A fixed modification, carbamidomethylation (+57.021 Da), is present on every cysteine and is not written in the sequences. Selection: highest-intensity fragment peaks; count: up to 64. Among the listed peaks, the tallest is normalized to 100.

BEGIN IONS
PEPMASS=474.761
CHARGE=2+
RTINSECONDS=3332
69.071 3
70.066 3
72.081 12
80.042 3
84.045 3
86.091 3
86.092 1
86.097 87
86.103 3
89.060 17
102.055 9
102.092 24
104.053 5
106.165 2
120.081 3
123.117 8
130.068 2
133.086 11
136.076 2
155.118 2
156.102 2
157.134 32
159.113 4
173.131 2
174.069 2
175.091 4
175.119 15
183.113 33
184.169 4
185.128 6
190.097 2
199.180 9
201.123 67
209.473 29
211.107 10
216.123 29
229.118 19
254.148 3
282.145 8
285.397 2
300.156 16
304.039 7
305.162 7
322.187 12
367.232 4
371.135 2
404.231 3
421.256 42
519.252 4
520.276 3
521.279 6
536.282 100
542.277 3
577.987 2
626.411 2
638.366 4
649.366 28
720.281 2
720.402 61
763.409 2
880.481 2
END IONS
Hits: {"EVAIDVFR": 0.99}
Mods: none | Theoretical neutral mass: 947.5076 Da | Matched intensity: 68% | Bonds covered: 6 of 7 | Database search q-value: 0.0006 | From protein: Microneme protein MIC11 (MIC11, A0A125YJF8) | Protein's organism: Toxoplasma gondii | Observed mass: 947.507 Da | Order not fixed by the main ion series: E1-V2
What each peak is: 72.081 [imm(V)]; 84.045 [imm(E-H2O)]; 86.097 [imm(L/I)]; 102.055 [a1]; 120.081 [imm(F)]; 157.134 [int(AI-CO)]; 175.119 [y1]; 185.128 [int(AI)]; 201.123 [a2]; 211.107 [b2-H2O]; 229.118 [b2]; 282.145 [b3-H2O]; 300.156 [b3]; 305.162 [y2-NH3]; 322.187 [y2]; 404.231 [y3-NH3]; 421.256 [y3]; 519.252 [y4-NH3]; 536.282 [y4]; 649.366 [y5]; 720.402 [y6]

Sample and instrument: Organism(s): Toxoplasma gondii. Digest: trypsin. MS/MS acquired on Q Exactive HF.